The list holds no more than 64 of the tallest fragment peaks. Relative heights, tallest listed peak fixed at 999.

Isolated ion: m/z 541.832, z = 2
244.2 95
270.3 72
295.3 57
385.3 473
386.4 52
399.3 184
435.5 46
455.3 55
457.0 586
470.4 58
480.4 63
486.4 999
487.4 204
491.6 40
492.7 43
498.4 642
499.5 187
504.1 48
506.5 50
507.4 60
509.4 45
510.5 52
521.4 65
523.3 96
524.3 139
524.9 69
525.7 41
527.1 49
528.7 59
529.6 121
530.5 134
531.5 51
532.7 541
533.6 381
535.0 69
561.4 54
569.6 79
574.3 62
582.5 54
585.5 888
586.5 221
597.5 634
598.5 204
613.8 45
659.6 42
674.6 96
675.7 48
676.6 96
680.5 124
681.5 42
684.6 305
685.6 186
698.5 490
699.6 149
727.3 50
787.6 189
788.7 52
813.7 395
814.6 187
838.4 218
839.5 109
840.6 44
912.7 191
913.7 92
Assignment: AVVEVVTPLR
How sure: near certain
Modified residues: none | Chemical formula: C49H87N13O14 | Bond coverage: 7 of 9 | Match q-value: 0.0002 | Order taken from the database: P8-R10
Explained peaks: y3 385.3; y4 486.4; y5 585.5; y6 684.6; y7 813.7; y8 912.7; y8++ 457.0; y9++ 506.5; b4 399.3; b5 498.4; b6 597.5; b7 698.5; b5-H2O 480.4; b7-H2O 680.5; a5 470.4; p-H2O++ 532.7; y3 iso1 386.4; y4 iso1 487.4; b5 iso1 499.5; y5 iso1 586.5; b6 iso1 598.5; b7-H2O iso1 681.5; b7 iso1 699.6; y7 iso1 814.6; y8 iso1 913.7

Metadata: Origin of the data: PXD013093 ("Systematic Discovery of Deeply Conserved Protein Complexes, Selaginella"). The sample comes from Selaginella moellendorffii. Experimental condition: run type: fraction series; material: green tissue; extract: native protein extract, size exclusion chromatography; fraction: SEC fraction 06. For digestion, trypsin was used. Mass spectrometer used: Orbitrap Fusion Lumos. Low-resolution MS/MS; allow 0.5 m/z on fragment masses.